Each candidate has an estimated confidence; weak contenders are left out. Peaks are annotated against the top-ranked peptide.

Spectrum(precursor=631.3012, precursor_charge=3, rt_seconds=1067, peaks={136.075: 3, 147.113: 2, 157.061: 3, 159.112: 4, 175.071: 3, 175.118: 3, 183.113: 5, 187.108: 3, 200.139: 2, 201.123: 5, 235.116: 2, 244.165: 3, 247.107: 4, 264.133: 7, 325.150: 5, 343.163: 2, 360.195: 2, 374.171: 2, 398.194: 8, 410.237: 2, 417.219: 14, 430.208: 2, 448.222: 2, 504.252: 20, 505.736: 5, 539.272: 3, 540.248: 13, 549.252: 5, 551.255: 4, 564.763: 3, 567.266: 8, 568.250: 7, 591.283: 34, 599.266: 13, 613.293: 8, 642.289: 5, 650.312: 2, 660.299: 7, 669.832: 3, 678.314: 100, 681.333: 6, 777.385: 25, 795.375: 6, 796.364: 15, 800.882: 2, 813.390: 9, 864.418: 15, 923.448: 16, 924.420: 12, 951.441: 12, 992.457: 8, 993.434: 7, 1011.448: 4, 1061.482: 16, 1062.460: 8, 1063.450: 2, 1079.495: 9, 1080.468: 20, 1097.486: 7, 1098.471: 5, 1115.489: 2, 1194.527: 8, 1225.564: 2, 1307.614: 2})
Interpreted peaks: y1 at 175.12, y3 at 360.20, y4 at 417.22, y5 at 504.25, y6 at 591.28, y7 at 678.31, y8 at 777.39, y9 at 864.42, y10 at 951.44, y11 at 1079.50, y11++ at 540.25, y12 at 1194.53, y13 at 1307.61, y16++ at 800.88, b4 at 448.22, b7 at 813.39, b10 at 1115.49, y7-H2O at 660.30, y11-H2O at 1061.48, b3-NH3 at 374.17, b4-H2O at 430.21, b5-H2O at 567.27, b5-NH3 at 568.25, b6-NH3 at 681.33, b7-H2O at 795.38, b7-NH3 at 796.36, b7-H2O++ at 398.19, b8-H2O at 923.45, b8-NH3 at 924.42, b9-NH3 at 1011.45, b9-H2O++ at 505.74, b10-H2O at 1097.49, b10-NH3 at 1098.47, b10-H2O++ at 549.25, a2 at 264.13, internal SS-H2O at 157.06, internal SV-CO at 159.11, internal SS at 175.07, internal SV at 187.11, imm Y at 136.08
Best hit: QYVGHIDQSSVSSSGQGR
Posterior probability: 99%
PTMs: none | Monoisotopic mass: 1890.8820 Da | Intensity explained: 78% | From protein: Chromosome disjunction protein 3 (SMACR_02796, A0A8S9A0Y7) | Species: Sordaria macrospora | Neutral mass: 1890.882 Da | Order not fixed by the main ion series: Q1-Y2, V3-G4, Q16-G17

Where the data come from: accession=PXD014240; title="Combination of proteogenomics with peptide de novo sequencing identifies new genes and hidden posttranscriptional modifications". Sampled organism(s): Sordaria macrospora. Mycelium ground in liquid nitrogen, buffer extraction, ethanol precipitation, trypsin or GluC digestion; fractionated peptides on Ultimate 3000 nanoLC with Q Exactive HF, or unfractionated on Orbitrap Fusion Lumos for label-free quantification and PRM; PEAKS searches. Conditions of this sample: strain: R19027 (wild type); genotype: wild type; genome: PRJNA391581; material: mycelium; time: 7 days; medium: BMM liquid medium; method: trypsin digestion, pH 8. Digestion enzyme: trypsin.